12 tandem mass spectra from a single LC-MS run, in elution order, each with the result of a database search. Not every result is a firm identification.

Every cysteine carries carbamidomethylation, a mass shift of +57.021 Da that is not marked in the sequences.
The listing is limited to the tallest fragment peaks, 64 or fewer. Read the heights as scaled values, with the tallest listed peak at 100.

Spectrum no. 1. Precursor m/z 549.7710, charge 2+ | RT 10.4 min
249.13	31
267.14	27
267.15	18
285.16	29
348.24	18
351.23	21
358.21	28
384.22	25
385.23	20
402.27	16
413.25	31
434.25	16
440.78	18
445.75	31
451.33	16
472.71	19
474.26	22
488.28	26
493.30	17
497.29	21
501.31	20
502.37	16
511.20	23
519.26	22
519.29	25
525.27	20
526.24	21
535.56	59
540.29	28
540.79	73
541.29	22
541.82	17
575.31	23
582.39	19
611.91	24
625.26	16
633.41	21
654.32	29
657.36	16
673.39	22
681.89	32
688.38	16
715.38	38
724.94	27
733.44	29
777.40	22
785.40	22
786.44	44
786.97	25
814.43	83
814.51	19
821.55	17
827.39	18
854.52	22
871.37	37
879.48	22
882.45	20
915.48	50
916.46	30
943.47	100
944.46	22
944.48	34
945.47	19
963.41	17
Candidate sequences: none found

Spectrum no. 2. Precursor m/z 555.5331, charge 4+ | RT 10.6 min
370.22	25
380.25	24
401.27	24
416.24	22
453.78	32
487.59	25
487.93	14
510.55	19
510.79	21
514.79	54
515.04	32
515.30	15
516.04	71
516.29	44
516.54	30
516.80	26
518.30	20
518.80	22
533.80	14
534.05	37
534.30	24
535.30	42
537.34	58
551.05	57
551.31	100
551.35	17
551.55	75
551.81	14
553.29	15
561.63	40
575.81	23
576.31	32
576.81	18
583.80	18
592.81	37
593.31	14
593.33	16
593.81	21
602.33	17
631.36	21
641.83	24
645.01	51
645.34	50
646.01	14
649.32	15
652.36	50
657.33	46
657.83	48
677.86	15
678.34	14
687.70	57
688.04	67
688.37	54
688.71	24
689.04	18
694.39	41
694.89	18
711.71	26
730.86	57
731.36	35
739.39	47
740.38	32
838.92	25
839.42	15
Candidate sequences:
  SAKEKSKFEDMAKSDKARY	very likely, 90%
Theoretical neutral mass: 2218.1052 Da | Explained intensity: 28% | Order taken from the database: S1-E4, K5-S6, M11-K13, K16-Y19
Fragment assignments: 537.34 y(4), 652.36 y(5), 739.39 y(6), 535.30 y(9)(2+), 592.81 y(10)(2+), 657.33 y(11)(2+), 730.86 y(12)(2+), 416.24 b(4), 631.36 b(6), 380.25 b(7)(2+), 453.78 b(8)(2+), 518.30 b(9)(2+), 575.81 b(10)(2+), 551.31 parent-H2O(4+)

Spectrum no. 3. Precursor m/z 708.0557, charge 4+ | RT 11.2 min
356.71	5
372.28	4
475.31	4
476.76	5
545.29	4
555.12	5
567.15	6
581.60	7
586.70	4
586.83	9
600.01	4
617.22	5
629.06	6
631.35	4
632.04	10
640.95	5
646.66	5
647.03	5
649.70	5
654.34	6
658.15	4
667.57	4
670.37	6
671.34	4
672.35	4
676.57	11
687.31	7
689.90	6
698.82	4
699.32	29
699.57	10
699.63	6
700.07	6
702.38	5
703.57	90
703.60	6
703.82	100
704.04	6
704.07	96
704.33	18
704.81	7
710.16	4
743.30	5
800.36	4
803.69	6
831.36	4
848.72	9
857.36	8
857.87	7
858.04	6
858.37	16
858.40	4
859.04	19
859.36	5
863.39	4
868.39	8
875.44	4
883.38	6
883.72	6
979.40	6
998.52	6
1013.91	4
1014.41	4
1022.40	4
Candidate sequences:
  EKSRMGPSGGEGMEPERRDSQDGSSY	very likely, 90%
Theoretical neutral mass: 2828.2090 Da | Explained intensity: 18% | Order taken from the database: E1-M5, G6-E11, G12-Y26
Fragment assignments: 857.36 y(15)(2+), 632.04 b(5), 858.37 y(8) or y(24)(3+), 703.57 parent-H2O(4+)

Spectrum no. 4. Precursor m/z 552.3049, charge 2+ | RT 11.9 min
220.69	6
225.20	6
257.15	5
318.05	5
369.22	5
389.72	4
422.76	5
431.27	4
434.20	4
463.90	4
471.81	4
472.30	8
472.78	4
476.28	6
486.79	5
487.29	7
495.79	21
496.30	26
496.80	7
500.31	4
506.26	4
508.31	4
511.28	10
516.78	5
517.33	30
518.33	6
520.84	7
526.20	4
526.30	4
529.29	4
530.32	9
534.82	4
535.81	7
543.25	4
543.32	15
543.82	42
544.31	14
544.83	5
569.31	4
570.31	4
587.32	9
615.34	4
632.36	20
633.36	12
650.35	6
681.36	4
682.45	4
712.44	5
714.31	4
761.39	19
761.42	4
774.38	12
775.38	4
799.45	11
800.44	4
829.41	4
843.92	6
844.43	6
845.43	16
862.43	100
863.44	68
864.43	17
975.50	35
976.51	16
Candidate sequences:
  KLTEDTRQL	near certain, 99%
Theoretical neutral mass: 1102.5982 Da | Explained intensity: 51% | Order taken from the database: T6-L9
Fragment assignments: 517.33 y(4), 632.36 y(5), 761.39 y(6), 862.43 y(7), 975.50 y(8), 472.30 b(4), 587.32 b(5), 500.31 y(4)-NH3, 615.34 y(5)-NH3, 845.43 y(7)-NH3, 225.20 b(2)-NH3, 569.31 b(5)-H2O, 570.31 b(5)-NH3, 543.32 parent-H2O(2+), 518.33 y(4)+i, 863.44 y(7)+i, 976.51 y(8)+i

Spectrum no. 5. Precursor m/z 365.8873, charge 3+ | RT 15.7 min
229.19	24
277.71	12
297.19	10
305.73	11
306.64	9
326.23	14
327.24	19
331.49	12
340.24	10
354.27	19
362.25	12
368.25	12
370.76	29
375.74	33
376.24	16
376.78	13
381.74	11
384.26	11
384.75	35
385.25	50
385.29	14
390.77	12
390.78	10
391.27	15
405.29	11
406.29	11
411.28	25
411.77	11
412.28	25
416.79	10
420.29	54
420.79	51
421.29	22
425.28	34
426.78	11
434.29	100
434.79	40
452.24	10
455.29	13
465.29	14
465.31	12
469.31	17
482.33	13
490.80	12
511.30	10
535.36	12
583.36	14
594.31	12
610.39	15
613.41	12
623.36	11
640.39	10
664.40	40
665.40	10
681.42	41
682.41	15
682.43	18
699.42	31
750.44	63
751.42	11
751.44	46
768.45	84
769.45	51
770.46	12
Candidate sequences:
  KKQAGPASVPL	very likely, 95%
Theoretical neutral mass: 1094.6448 Da | Explained intensity: 31% | Order taken from the database: K1-Q3, P10-L11
Fragment assignments: 583.36 y(6), 640.39 y(7), 385.25 b(3), 610.39 b(6), 305.73 b(6)(2+), 681.42 b(7), 768.45 b(8), 384.75 b(8)(2+), 434.29 b(9)(2+), 368.25 b(3)-NH3, 682.41 b(7)+i, 769.45 b(8)+i

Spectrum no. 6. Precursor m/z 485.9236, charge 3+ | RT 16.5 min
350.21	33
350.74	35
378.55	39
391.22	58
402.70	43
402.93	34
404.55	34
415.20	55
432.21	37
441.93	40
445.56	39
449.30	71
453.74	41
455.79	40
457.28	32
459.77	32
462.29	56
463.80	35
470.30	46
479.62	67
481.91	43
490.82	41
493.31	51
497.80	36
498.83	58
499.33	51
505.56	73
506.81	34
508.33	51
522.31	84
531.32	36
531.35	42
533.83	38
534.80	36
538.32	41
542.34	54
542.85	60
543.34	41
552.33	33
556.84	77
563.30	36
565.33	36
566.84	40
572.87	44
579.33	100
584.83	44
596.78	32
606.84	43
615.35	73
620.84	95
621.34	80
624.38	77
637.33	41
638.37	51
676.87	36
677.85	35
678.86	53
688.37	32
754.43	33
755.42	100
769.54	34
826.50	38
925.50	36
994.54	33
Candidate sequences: no confident match

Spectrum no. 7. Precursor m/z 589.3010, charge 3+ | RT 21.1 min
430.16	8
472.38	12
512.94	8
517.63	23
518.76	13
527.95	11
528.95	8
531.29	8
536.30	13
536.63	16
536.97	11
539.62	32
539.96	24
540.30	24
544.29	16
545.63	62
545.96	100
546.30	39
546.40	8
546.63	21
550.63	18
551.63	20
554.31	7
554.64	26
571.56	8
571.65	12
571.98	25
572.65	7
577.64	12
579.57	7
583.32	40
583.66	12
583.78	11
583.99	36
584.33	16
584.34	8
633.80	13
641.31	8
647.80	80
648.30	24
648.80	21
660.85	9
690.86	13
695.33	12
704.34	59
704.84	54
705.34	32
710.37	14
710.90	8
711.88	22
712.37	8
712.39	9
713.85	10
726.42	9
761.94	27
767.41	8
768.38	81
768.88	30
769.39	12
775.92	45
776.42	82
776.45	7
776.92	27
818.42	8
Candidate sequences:
  SQKEDRYEEEIKVL	near certain, 98%
Theoretical neutral mass: 1764.8894 Da | Explained intensity: 29% | Order taken from the database: S1-Q2, E4-Y7
Fragment assignments: 472.38 y(4), 430.16 y(7)(2+), 711.88 y(11)(2+), 775.92 y(12)(2+), 704.34 b(11)(2+), 768.38 b(12)(2+), 545.96 b(13)(3+), 584.34 y(5)-NH3, 647.80 b(10)(2+) or y(10)(2+)

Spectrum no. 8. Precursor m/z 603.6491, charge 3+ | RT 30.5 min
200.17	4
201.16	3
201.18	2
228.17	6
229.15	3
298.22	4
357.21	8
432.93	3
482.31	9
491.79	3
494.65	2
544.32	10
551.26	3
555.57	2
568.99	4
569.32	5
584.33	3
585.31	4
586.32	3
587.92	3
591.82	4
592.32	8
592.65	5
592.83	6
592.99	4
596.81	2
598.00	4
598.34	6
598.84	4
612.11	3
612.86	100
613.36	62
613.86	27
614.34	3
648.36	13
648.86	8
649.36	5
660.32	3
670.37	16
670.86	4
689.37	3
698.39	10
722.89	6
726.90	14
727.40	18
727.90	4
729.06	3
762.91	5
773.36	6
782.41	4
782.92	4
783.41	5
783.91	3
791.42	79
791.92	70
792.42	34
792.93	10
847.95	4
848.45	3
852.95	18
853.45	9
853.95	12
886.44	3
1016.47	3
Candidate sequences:
  EARRVGMADANSPPKPL	long shot, 20%
  QPESTPSLDAGLAELAPL	long shot, 10%
  something unlisted	likely, 70%
Fragment assignments for the first candidate: 551.26 y(5), 648.86 y(13)(2+), 783.41 b(7)-NH3, 853.45 b(8)-H2O, 726.90 y(14)(2+) or b(14)(2+)

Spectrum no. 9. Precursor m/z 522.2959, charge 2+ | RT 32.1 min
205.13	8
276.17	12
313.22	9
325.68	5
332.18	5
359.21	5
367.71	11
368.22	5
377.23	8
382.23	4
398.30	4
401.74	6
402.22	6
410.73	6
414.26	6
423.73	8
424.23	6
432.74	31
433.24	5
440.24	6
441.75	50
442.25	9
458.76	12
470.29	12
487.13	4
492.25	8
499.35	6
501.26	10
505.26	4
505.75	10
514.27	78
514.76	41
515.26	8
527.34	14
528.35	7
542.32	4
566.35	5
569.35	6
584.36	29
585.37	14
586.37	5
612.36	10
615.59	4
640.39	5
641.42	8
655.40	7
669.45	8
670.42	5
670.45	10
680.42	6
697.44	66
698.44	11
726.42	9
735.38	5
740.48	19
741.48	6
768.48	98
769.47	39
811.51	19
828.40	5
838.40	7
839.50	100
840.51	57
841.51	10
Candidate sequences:
  KVADIGLAAW	near certain, 98%
Theoretical neutral mass: 1042.5811 Da | Explained intensity: 60% | Order taken from the database: K1-D4
Fragment assignments: 205.13 y(1), 276.17 y(2), 414.26 b(4), 527.34 b(5), 584.36 b(6), 697.44 b(7), 768.48 b(8), 839.50 b(9), 442.25 y(4)-H2O, 612.36 y(6)-H2O, 566.35 b(6)-H2O, 680.42 b(7)-NH3, 669.45 a(7), 740.48 a(8), 811.51 a(9), 514.27 parent-NH3(2+), 585.37 b(6)+i, 698.44 b(7)+i, 769.47 b(8)+i, 840.51 b(9)+i

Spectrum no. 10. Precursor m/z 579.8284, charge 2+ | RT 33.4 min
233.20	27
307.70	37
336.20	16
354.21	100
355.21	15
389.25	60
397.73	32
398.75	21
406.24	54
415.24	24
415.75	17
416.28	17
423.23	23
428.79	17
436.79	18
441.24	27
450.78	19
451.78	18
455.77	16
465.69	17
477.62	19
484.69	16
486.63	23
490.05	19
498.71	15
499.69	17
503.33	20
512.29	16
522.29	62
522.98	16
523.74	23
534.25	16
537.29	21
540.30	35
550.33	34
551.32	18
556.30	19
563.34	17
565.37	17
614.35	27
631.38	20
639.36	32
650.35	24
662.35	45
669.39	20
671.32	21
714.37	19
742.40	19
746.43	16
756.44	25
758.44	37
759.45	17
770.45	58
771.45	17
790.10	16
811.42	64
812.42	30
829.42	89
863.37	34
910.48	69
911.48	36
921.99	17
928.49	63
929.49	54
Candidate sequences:
  IFQPQQSVVL	very likely, 95%
Theoretical neutral mass: 1157.6445 Da | Explained intensity: 28% | Order taken from the database: I1-Q3, P4-Q5, V9-L10
Fragment assignments: 770.45 y(7), 389.25 b(3), 614.35 b(5), 742.40 b(6), 829.42 b(7), 928.49 b(8), 811.42 b(7)-H2O, 910.48 b(8)-H2O, 233.20 a(2), 771.45 y(7)+i, 911.48 b(8)-H2O+i

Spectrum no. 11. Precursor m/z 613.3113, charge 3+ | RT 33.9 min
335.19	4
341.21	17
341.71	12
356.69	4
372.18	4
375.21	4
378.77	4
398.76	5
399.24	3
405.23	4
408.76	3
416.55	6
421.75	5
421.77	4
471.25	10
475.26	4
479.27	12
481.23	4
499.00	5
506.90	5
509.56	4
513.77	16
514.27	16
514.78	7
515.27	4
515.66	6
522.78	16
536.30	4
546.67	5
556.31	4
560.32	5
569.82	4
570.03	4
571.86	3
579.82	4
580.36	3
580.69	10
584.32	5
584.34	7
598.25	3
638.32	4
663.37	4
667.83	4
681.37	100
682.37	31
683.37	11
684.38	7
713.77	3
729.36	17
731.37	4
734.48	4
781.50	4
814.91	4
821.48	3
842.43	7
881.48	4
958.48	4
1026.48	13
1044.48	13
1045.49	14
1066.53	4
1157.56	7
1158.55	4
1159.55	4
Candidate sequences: unidentified

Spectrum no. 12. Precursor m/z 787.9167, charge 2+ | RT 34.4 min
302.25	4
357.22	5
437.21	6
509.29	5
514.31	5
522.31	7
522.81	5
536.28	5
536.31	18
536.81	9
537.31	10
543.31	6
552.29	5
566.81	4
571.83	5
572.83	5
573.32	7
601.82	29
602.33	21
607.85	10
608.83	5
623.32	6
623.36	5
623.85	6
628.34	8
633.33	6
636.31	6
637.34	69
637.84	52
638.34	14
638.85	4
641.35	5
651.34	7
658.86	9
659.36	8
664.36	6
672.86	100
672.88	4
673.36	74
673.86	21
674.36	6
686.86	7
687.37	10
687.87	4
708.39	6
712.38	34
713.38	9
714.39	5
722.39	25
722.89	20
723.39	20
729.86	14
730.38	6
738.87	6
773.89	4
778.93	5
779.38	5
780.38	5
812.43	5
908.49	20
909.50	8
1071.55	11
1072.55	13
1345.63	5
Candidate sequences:
  AERVGAGAPVYMAAVL	near certain, 99%
Theoretical neutral mass: 1573.8286 Da | Explained intensity: 41% | Order taken from the database: A1-R3, V4-G7, P9-V10
Fragment assignments: 302.25 y(3), 357.22 b(3), 641.35 b(7), 712.38 b(8), 908.49 b(10), 1071.55 b(11), 536.31 b(11)(2+), 601.82 b(12)(2+), 637.34 b(13)(2+), 672.86 b(14)(2+), 722.39 b(15)(2+), 623.32 b(7)-H2O, 778.93 parent-H2O(2+), 713.38 b(8)+i, 909.50 b(10)+i

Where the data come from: organism=Homo sapiens. Sample details: material: neural retina; clinical group: healthy (no visual impairment). Digestion: chymotrypsin. Source instrument: timsTOF Pro 2. Fragment tolerance: 0.5 m/z.